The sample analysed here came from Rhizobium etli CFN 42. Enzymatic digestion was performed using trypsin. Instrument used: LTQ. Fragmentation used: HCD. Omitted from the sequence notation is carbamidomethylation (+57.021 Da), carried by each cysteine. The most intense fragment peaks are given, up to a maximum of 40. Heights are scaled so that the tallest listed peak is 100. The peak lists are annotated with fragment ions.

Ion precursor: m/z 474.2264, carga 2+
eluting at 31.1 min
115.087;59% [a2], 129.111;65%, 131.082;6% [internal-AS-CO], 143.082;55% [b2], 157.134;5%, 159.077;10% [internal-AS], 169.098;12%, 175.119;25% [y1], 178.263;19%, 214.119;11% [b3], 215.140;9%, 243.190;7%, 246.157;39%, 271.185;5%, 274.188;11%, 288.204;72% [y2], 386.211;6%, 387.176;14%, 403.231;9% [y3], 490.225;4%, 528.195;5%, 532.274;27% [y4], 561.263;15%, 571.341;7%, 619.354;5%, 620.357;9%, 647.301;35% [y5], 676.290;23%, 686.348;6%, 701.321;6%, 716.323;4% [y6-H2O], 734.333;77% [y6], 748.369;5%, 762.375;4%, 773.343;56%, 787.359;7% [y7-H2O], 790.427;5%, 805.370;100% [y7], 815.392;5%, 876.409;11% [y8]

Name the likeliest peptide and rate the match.
AAASDEDIR
Match probability: 0.99
Other possibilities: none

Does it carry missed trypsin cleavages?
No, none.

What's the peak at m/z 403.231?
The ion y3 gives the peak at m/z 403.231; it corresponds to the last 3 residues (DIR), charge 1+.

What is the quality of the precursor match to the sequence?
A theoretical m/z of 474.2251 puts the error at +2.8 ppm.

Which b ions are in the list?
b2 and b3.